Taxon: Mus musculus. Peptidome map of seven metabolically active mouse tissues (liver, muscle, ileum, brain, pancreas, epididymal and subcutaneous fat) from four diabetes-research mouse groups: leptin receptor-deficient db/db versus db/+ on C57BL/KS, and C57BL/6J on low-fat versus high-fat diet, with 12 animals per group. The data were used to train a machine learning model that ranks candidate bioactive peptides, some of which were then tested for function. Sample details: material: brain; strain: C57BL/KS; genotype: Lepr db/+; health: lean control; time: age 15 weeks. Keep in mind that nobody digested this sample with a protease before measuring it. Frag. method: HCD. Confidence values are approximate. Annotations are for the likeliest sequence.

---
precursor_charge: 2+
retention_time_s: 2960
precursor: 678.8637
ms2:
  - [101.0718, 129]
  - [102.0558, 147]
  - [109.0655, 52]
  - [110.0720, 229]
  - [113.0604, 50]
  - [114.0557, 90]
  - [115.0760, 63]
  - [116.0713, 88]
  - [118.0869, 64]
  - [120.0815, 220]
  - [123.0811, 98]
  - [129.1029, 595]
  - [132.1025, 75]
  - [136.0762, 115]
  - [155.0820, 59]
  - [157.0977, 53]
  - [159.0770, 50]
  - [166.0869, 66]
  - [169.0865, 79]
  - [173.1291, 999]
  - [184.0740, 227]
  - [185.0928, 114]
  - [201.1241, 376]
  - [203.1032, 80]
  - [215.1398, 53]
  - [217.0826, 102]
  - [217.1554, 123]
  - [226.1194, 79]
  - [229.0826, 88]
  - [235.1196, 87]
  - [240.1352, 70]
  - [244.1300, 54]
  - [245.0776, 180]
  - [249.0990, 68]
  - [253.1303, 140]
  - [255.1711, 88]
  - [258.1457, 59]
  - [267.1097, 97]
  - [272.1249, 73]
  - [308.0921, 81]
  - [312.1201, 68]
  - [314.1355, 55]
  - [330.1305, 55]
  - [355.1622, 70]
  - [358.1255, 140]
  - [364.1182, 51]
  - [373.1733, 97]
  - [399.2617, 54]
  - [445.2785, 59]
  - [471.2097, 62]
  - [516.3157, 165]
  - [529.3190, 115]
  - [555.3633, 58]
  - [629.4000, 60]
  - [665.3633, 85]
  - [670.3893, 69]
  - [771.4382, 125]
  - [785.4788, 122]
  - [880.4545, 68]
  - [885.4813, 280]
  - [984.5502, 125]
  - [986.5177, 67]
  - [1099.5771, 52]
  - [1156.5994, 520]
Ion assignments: 132.10 = y1, 399.26 = y4, 555.36 = y5, 670.39 = y6, 771.44 = y7, 885.48 = y8, 984.55 = y9, 1099.58 = y10, 1156.60 = y11, 201.12 = b2, 258.15 = b3, 373.17 = b4, 240.14 = b3-H2O, 355.16 = b4-H2O, 173.13 = a2, 272.12 = int. VGD
Top hit: TVGDVNTDRPGLL
ID confidence: 99%
PTMs: none; Chemical formula: C57H97N17O21; Calculated monoisotopic mass: 1355.7045 Da; Share of listed intensity explained: 38%; Backbone bonds with an ion: 9 of 12; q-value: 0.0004; Measured neutral mass: 1355.713 Da